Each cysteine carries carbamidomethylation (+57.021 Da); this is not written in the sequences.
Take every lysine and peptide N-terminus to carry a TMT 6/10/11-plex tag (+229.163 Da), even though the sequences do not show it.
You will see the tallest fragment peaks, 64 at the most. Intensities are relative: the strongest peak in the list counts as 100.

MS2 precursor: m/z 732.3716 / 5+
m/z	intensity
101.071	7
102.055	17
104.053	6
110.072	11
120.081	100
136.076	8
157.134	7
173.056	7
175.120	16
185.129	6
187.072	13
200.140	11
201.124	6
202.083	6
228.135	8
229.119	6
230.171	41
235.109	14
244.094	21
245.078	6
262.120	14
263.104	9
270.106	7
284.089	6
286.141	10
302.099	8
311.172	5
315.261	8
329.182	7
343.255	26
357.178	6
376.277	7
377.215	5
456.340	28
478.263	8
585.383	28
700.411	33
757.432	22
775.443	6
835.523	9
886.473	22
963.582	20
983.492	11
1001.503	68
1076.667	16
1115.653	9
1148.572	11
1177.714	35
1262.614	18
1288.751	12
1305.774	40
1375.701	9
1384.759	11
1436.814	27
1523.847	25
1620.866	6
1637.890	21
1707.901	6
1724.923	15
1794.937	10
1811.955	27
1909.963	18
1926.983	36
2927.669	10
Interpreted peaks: 175.120 is y1 | 377.215 is y3 | 478.263 is y4 | 835.523 is y5 | 963.582 is y6 | 1076.667 is y7 | 1177.714 is y8 | 1305.774 is y9 | 1436.814 is y10 | 1523.847 is y11 | 1637.890 is y12 | 1724.923 is y13 | 1811.955 is y14 | 1926.983 is y15 | 343.255 is b1 | 456.340 is b2 | 585.383 is b3 | 700.411 is b4 | 757.432 is b5 | 886.473 is b6 | 1001.503 is b7 | 1148.572 is b8 | 1262.614 is b9 | 1375.701 is b10 | 1288.751 is y9-NH3 | 1620.866 is y12-NH3 | 1707.901 is y13-NH3 | 1794.937 is y14-NH3 | 1909.963 is y15-NH3 | 983.492 is b7-H2O | 315.261 is a1 | 157.134 is int(AL-CO) | 173.056 is int(DG) | 185.129 is int(AL) | 187.072 is int(GE) | 200.140 is int(NL-CO) | 201.124 is int(LD-CO) | 202.083 is int(SN) | 228.135 is int(NL) | 229.119 is int(LD) | 235.109 is int(DF-CO) | 244.094 is int(GDA) | 245.078 is int(ED) | 262.120 is int(FN) | 263.104 is int(DF) | 284.089 is int(EDG-H2O) | 286.141 is int(LGD) | 302.099 is int(EDG) | 357.178 is int(LGDA) | 101.071 is Imm-Q | 102.055 is Imm-E | 104.053 is Imm-M | 120.081 is Imm-F | 230.171 is cleaved tag
Best match: LLEDGEDFNLGDALDSSNSMQTIQKTTTR
How sure: 0.99
Modifications: only the fixed ones
Calculated mass: 3656.8245 Da
Precursor error: -0.8 ppm
Protein: Keratin, type I cytoskeletal 18 (KRT18, P05783)
Taxon: Homo sapiens
Observed mass: 3656.822 Da
Order taken from the database: G11-L14

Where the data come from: Species sampled: Homo sapiens. Recorded for this sample: strain: iPSC line with NKX2-1 GFP and SFTPC tdTomato reporters; material: iPSC-derived alveolar epithelial type 2 cells; genotype: doxycycline-inducible KRAS G12D in AAVS1; extract: whole proteome; tmt mix: doxycycline vs vehicle. Enzyme used for proteolysis: trypsin. MS/MS acquired on Q Exactive HF-X. Fragment m/z values are singly charged equivalents where a charge could be assigned, and as recorded otherwise.